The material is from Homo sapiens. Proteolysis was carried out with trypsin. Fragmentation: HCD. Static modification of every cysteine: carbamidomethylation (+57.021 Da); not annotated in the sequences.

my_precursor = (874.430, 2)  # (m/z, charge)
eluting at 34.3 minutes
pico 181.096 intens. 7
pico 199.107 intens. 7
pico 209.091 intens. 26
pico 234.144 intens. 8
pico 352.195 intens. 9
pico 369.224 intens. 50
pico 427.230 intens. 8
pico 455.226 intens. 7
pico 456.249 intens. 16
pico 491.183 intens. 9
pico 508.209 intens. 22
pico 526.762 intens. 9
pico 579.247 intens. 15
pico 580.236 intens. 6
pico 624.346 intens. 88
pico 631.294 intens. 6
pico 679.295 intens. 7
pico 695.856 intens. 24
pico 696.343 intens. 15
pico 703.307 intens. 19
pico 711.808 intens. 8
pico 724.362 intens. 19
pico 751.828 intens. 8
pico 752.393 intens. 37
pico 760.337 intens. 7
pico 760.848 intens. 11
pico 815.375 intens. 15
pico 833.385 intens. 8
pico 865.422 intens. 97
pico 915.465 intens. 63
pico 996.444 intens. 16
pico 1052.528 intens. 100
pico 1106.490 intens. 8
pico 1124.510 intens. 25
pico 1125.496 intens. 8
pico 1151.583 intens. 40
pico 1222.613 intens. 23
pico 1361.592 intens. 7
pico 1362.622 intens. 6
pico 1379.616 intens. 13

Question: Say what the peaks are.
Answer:
369.224,y3 +PPR
456.249,y4 +S
624.346,y6 +PA
752.393,y7 +Q
915.465,y8 +Y
1052.528,y9 +H
526.762,y9^2
1151.583,y10 +V
1222.613,y11 +A
695.856,y13^2 +PA
724.362,y14^2 +G
696.343,b8
833.385,b9 +H
996.444,b10 +Y
1124.510,b11 +Q
1379.616,b14 +PAS
352.195,y3-NH3
508.209,b6-H2O
579.247,b7-H2O
580.236,b7-NH3
679.295,b8-NH3
815.375,b9-H2O
1106.490,b11-H2O
1361.592,b14-H2O
1362.622,b14-NH3
865.422,prec-H2O^2

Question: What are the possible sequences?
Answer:
  EGNGPAAVHYQPASPPR, probability 0.99

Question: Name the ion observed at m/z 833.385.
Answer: At m/z 833.385 the ion is b9, which denotes the first 9 residues (EGNGPAAVH), charge 1+.

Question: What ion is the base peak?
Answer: Ion: y9. m/z: 1052.528. Corresponds to the last 9 residues (HYQPASPPR), charge 1+.

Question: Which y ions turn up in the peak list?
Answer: y3, y4, y6, y7, y8, y9, y10, y11, y13 and y14.

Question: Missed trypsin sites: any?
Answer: Missed sites: 0.